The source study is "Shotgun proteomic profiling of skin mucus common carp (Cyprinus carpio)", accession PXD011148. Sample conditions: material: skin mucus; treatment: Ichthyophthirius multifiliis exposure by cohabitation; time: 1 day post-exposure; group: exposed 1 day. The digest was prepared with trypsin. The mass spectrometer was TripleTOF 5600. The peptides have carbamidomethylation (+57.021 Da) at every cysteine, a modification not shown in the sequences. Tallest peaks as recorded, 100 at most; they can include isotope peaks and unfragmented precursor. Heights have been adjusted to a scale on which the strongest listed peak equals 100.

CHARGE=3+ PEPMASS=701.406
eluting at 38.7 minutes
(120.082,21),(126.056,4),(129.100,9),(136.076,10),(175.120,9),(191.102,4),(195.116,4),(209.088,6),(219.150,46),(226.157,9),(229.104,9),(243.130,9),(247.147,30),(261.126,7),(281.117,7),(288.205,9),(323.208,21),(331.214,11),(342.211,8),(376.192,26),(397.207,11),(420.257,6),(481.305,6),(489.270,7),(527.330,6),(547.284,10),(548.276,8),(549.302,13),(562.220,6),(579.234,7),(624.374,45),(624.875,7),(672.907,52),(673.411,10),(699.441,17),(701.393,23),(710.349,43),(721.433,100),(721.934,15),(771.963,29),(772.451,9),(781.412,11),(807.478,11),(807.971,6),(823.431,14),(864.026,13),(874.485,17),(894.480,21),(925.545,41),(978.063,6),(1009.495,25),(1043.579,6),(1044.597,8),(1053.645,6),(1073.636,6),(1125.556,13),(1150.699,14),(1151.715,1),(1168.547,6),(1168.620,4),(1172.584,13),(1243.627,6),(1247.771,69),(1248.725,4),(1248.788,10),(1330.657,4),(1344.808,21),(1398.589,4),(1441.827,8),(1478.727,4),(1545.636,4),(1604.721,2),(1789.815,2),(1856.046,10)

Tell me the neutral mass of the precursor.
Taking the proton mass 1.00728 off the m/z and then multiplying by 3 gives 2101.196 Da.

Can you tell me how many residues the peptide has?
Residue count: 19.

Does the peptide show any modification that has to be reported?
Nope.

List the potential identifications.
FVEIATPPPPKPEPVVTKR
Certainty: 99%

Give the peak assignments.
120.082 is immonium F, 175.120 is y1, 219.150 is a2, 226.157 is internal-PK, 247.147 is b2, 323.208 is internal-PPK, 376.192 is b3, 489.270 is b4, 527.330 is y9 2+, 549.302 is internal-PPKPE, 624.374 is y11 2+, 624.875 is y11 2+ iso1, 672.907 is y12 2+, 673.411 is y12 2+ iso1, 699.441 is y6, 721.433 is y13 2+, 721.934 is y13 2+ iso1, 771.963 is y14 2+, 807.478 is y15 2+, 864.026 is y16 2+, 925.545 is y8, 978.063 is y18 2+, 1053.645 is y9, 1150.699 is y10, 1247.771 is y11, 1344.808 is y12, 1441.827 is y13, 1856.046 is y17

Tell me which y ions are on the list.
y1, y6, y8, y9, y10, y11, y12, y13, y14, y15, y16, y17 and y18.

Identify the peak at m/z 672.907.
The peak at m/z 672.907 is assigned to y12 2+, which represents the last 12 residues (PPPKPEPVVTKR), charge 2+.